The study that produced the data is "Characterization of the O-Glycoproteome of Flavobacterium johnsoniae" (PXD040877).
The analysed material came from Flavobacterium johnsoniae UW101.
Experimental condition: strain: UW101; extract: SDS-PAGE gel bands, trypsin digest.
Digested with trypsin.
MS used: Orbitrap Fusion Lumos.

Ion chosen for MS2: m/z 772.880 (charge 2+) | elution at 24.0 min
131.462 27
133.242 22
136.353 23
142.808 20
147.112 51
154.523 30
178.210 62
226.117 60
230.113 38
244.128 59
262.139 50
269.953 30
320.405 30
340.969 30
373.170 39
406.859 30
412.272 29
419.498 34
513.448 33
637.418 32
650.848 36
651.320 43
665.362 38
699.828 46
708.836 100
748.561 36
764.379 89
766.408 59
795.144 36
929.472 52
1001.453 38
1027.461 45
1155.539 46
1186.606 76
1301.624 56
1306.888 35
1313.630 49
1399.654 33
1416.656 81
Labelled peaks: y1 147.112; y2 262.139; y5 665.362; y6 766.408; y7 929.472; y10 1186.606; y11 1301.624; y11^2+ 651.320; y12 1416.656; y12^2+ 708.836; b2 244.128; b9 1027.461; b12^2+ 699.828; y3-NH3 373.170; b2-H2O 226.117
Match: KN[Deamidated]DTGVYTFKQDK
ID confidence: 99%
Alternatives: none close
PTMs: deamidation on N2
Theoretical neutral mass: 1543.7518 Da
Intensity explained: 50%
Cleavages seen: 9 of 12
Source protein: Aminopeptidase N (Fjoh_1551, A5FJN6)
Order not fixed by the main ion series: T4-V6, K10-Q11